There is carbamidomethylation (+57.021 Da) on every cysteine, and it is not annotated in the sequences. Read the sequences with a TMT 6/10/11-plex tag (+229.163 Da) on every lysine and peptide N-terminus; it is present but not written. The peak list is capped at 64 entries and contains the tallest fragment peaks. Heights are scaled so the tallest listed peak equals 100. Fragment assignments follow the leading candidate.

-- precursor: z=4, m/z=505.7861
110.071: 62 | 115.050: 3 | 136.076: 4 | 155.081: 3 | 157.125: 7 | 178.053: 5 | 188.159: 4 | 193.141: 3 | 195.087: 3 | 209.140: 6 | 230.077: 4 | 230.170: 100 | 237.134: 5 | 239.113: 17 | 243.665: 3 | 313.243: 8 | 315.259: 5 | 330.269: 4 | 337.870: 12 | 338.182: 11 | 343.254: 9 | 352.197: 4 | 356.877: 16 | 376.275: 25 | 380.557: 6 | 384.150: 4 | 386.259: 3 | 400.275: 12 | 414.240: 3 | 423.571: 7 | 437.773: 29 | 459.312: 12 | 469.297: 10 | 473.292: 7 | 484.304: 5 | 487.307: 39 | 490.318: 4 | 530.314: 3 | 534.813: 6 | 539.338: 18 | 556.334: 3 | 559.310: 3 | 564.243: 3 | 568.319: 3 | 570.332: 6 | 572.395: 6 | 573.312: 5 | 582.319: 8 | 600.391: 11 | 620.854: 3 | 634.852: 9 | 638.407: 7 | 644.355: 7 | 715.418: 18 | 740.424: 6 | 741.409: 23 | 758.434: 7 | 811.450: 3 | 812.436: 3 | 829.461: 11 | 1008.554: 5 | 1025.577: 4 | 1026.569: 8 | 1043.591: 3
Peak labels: no assignments
Best match: unknown

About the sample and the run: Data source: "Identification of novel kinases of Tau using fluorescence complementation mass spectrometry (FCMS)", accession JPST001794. The sample was sourced from Homo sapiens. The study looks for new protein kinases that phosphorylate Tau, using fluorescence complementation mass spectrometry (FCMS) with Tau and kinase fluorescent fragment libraries. Candidate kinases were then tested by in vitro phosphorylation of Tau, with LC-MS/MS used to map the phosphosites. Recorded for this sample: treatment: in vitro phosphorylation by ZAP70. Digested with trypsin.